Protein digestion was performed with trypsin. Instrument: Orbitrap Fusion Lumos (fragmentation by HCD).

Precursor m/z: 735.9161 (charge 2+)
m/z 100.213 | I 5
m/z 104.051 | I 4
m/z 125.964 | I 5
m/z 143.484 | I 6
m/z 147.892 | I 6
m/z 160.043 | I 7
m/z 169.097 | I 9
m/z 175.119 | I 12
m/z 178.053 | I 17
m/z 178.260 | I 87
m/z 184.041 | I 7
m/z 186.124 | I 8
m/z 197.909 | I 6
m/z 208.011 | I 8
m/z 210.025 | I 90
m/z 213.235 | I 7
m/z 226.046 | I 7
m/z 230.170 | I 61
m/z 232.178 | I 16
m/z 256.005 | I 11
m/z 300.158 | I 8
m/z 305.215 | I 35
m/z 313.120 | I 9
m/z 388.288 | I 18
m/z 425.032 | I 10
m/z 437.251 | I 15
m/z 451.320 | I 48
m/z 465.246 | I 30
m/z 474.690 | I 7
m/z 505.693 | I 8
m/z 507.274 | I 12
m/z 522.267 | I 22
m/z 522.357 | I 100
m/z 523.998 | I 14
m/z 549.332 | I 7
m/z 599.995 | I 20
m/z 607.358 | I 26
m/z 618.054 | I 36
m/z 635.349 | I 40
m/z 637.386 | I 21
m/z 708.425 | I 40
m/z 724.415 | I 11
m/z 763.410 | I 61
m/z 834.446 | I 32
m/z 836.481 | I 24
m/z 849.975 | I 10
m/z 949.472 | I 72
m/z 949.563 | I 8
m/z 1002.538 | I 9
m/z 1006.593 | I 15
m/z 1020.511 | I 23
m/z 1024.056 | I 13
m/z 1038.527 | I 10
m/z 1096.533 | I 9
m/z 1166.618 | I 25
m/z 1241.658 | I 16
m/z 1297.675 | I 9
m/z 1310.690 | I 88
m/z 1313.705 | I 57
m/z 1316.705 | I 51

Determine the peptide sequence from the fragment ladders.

Neutral precursor mass: 1469.818 Da, from m/z 735.9161 at charge 2+.

The y ions, taken from the C-terminus, build up from water plus a proton (19.018):
y1 451.320: +432.302 = K(+304.21)
y2 522.357: +71.037 = A
y3 637.386: +115.029 = D
y4 708.425: +71.039 = A
y5 836.481: +128.056 = Q
y6 949.563: +113.082 = L/I
y7 1006.593: +57.030 = G
Step from the last y ion to MH+: 464.23 = C(+57.02) with the terminal +304.21

b-ion series, N-terminus onward, starting at 1.007 (a proton):
b1 465.246: +464.239 = C(+57.02) with the terminal +304.21
b2 522.267: +57.021 = G
b3 635.349: +113.082 = L/I
b4 763.410: +128.061 = Q
b5 834.446: +71.036 = A
b6 949.472: +115.026 = D
b7 1020.511: +71.039 = A
Mass difference, last b ion to MH+ minus H2O: 432.30 = K(+304.21)

The sequence assigned to this spectrum is [TMTpro]-C[Carbamidomethyl]GIQADAK[TMTpro], and its computed mass is 1469.816 Da. Telling L from I takes more than these masses.

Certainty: near certain, 99%
Fragment assignments:
451.32: y1
522.36: y2
637.39: y3
708.43: y4
836.48: y5
949.56: y6
1006.59: y7
465.25: b1
522.27: b2
635.35: b3
763.41: b4
834.45: b5
949.47: b6
1020.51: b7
437.25: a1
607.36: a3
305.22: whole tag